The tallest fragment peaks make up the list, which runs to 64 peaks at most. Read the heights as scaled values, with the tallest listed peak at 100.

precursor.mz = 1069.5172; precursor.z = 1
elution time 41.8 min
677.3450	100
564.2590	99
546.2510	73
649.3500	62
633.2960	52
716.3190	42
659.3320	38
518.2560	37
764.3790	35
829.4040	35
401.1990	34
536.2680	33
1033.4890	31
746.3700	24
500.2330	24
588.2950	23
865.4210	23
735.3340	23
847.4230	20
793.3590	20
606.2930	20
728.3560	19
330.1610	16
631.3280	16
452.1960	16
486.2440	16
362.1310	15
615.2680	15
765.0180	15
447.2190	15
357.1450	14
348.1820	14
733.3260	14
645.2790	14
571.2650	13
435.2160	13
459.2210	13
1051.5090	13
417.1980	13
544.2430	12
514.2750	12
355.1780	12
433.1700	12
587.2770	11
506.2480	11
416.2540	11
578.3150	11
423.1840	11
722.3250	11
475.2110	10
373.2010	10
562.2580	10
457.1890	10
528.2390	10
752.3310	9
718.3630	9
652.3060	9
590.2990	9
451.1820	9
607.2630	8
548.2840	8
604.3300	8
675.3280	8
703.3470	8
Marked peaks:
ion	m/z
b6+	677.3450
b5+	564.2590
b5-H2O+	546.2510
a6+	649.3500
b6-H2O+	659.3320
b7+	764.3790
LASE internal	401.1990
a5+	536.2680
b7-H2O+	746.3700
b8+	865.4210
b8-H2O+	847.4230
y7+	793.3590
SEI internal	330.1610
b3+	348.1820
b4+	435.2160
prec-H2O+	1051.5090
b4-H2O+	417.1980
y4+	506.2480
y6+	722.3250
Peptide: YLASEISTW
Est. probability: 99%
PTMs: none; Calculated mass: 1068.5128 Da; Error: -2.7 ppm; Protein: Interleukin enhancer-binding factor 2 (ILF2, Q12905); Residues whose order the peaks leave open: Y1-L2

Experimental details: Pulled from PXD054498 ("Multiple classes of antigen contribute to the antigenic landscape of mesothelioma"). Sampled organism(s): Homo sapiens. Conditions of this sample: material: pleural effusion cells; clinical group: epithelioid malignant pleural mesothelioma; extract: HLA class I peptides (W6/32 immunoprecipitation). Digestion protocol: none (no protease). The instrument used was Bruker Daltonics timsTOF series.